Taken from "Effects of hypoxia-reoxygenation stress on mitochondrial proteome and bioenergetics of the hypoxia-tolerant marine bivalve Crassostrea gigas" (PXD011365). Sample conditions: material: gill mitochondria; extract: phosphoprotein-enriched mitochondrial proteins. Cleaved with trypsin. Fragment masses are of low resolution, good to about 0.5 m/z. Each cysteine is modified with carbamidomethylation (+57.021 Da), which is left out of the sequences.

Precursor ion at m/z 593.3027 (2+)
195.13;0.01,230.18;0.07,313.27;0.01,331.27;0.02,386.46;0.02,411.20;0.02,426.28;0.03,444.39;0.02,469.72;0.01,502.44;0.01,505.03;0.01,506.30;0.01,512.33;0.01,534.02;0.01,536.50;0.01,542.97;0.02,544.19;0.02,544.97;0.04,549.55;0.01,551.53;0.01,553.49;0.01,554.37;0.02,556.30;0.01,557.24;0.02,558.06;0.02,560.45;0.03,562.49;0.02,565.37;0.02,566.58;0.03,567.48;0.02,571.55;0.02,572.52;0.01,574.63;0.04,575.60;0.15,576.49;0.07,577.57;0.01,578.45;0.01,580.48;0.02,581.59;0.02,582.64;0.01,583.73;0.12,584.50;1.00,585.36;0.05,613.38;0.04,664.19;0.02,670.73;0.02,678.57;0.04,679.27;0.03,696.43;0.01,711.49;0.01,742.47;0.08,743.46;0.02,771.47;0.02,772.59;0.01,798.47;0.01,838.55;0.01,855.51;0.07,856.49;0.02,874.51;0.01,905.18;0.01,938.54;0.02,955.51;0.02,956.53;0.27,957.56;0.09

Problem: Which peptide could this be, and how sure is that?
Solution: TQTIETTTYK
Match confidence: confident, 99%
Close rivals: none

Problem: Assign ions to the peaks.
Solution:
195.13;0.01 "?",230.18;0.07 "b2",313.27;0.01 "?",331.27;0.02 "?",386.46;0.02 "?",411.20;0.02 "?",426.28;0.03 "b4-H2O",444.39;0.02 "?",469.72;0.01 "?",502.44;0.01 "?",505.03;0.01 "?",506.30;0.01 "?",512.33;0.01 "?",534.02;0.01 "?",536.50;0.01 "?",542.97;0.02 "y9++",544.19;0.02 "?",544.97;0.04 "?",549.55;0.01 "?",551.53;0.01 "?",553.49;0.01 "?",554.37;0.02 "?",556.30;0.01 "?",557.24;0.02 "?",558.06;0.02 "?",560.45;0.03 "?",562.49;0.02 "?",565.37;0.02 "?",566.58;0.03 "?",567.48;0.02 "?",571.55;0.02 "?",572.52;0.01 "?",574.63;0.04 "?",575.60;0.15 "?",576.49;0.07 "?",577.57;0.01 "?",578.45;0.01 "?",580.48;0.02 "?",581.59;0.02 "?",582.64;0.01 "?",583.73;0.12 "?",584.50;1.00 "parent-H2O++",585.36;0.05 "?",613.38;0.04 "y5",664.19;0.02 "?",670.73;0.02 "?",678.57;0.04 "?",679.27;0.03 "?",696.43;0.01 "?",711.49;0.01 "?",742.47;0.08 "y6",743.46;0.02 "y6 13C",771.47;0.02 "?",772.59;0.01 "?",798.47;0.01 "?",838.55;0.01 "?",855.51;0.07 "y7",856.49;0.02 "y7 13C",874.51;0.01 "?",905.18;0.01 "?",938.54;0.02 "y8-H2O",955.51;0.02 "?",956.53;0.27 "y8",957.56;0.09 "y8 13C"

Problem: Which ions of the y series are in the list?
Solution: y5, y6, y7, y8 and y9.

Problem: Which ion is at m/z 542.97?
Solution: m/z 542.97 is labelled y9++, which refers to the last 9 residues (QTIETTTYK), charge 2+.

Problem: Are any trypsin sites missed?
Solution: None.

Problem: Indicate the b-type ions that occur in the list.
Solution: b2.